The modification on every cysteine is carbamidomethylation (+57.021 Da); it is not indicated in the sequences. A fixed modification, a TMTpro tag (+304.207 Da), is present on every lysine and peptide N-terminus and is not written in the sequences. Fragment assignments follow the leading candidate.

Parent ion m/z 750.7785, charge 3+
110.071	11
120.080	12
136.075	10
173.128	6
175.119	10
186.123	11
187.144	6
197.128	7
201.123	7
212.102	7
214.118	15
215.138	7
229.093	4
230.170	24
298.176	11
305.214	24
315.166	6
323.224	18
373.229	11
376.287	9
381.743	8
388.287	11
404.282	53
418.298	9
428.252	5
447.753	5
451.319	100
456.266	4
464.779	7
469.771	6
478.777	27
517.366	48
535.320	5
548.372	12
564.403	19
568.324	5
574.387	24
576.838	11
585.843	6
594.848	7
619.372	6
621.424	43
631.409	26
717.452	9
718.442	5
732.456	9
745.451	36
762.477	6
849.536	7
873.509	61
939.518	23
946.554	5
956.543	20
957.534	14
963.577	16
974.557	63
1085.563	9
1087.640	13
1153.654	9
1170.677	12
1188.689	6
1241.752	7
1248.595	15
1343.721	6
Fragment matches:
- TV-CO internal, 173.128
- VN-CO internal, 186.123
- TL-CO internal, 187.144
- TL-H2O internal, 197.128
- TV internal, 201.123
- VN internal, 214.118
- TL internal, 215.138
- GGN internal, 229.093
- tag ion, 305.214
- TVN internal, 315.166
- a1, 376.287
- b1, 404.282
- LTVN internal, 428.252
- y1, 451.319
- b2, 517.366
- y2, 564.403
- b3, 574.387
- y3, 621.424
- b4, 631.409
- a5, 717.452
- y4-H2O, 732.456
- b5, 745.451
- y5, 849.536
- b6, 873.509
- y6-NH3, 946.554
- b7-H2O, 956.543
- b7-NH3, 957.534
- y6, 963.577
- b7, 974.557
- b8, 1087.640
- b9-H2O, 1170.677
- b9, 1188.689
Call: VLGGNQTLTVNVEGIK
ID confidence: confident
Explained intensity: 68% | Backbone bonds with an ion: 14 of 15 | Source protein: Nuclear pore complex protein Nup54 (Nup54, Q8BTS4) | Location: 219-234 | Organism: Mus musculus

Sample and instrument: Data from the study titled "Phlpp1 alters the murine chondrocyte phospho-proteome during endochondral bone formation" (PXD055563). The sample was taken from Mus musculus. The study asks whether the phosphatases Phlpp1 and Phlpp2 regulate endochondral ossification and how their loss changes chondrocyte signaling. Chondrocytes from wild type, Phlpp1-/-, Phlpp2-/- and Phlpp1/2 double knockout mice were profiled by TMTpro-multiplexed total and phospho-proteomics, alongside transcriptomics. Experimental condition: material: chondrocytes; extract: total protein (unenriched); fraction: 01. The sample was digested using trypsin. The measurements were made on Orbitrap Fusion Lumos.